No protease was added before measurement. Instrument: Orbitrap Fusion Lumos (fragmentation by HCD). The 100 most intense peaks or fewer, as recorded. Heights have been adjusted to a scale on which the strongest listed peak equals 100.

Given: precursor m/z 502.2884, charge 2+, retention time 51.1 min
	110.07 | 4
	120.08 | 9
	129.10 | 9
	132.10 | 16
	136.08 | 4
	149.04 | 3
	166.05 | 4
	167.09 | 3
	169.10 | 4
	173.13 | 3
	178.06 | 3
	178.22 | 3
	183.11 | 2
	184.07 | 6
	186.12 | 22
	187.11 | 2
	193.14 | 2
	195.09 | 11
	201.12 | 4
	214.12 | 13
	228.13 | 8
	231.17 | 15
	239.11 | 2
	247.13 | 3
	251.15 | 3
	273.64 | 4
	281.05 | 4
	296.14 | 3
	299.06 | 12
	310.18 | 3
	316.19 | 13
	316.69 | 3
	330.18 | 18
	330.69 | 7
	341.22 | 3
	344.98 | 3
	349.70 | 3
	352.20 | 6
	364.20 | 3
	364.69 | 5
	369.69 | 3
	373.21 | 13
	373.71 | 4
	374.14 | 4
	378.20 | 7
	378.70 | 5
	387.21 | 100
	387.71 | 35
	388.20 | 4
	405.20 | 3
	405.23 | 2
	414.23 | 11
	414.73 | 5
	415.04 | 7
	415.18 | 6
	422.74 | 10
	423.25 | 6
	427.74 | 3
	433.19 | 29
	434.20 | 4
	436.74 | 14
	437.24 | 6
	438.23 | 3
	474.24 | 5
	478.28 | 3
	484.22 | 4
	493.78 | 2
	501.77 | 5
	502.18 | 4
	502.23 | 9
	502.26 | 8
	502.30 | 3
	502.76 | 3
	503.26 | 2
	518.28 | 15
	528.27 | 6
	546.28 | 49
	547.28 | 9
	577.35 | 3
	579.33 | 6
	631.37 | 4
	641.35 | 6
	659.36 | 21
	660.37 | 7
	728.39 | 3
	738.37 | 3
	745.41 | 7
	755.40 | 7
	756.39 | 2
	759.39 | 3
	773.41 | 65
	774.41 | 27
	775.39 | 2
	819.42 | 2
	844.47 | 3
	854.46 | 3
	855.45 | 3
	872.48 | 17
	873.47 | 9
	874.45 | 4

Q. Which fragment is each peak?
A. 132.10 y1 | 231.17 y2 | 195.09 b2 | 296.14 b3 | 433.19 b4 | 546.28 b5 | 273.64 b5^2+ | 659.36 b6 | 330.18 b6^2+ | 773.41 b7 | 387.21 b7^2+ | 872.48 b8 | 436.74 b8^2+ | 415.18 b4-H2O | 528.27 b5-H2O | 641.35 b6-H2O | 755.40 b7-H2O | 756.39 b7-NH3 | 378.20 b7-H2O^2+ | 378.70 b7-NH3^2+ | 854.46 b8-H2O | 855.45 b8-NH3 | 427.74 b8-H2O^2+ | 167.09 a2 | 405.20 a4 | 518.28 a5 | 631.37 a6 | 745.41 a7 | 844.47 a8 | 493.78 precursor-NH3^2+ | 186.12 internal NV-CO | 214.12 internal NV | 228.13 internal IN | 239.11 internal HT | 251.15 internal HI | 341.22 internal IIN | 352.20 internal THI | 478.28 internal HIIN | 110.07 imm. H | 330.69 b6^2+ iso1 | 387.71 b7^2+ iso1 | 434.20 b4 iso1 | 437.24 b8^2+ iso1 | 547.28 b5 iso1 | 660.37 b6 iso1 | 774.41 b7 iso1 | 873.47 b8 iso1

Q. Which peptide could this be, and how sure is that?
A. GHTHIINVL
ID confidence: 99%

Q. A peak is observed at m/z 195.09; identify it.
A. The m/z 195.09 peak is b2, meaning the first 2 residues (GH), charge 1+.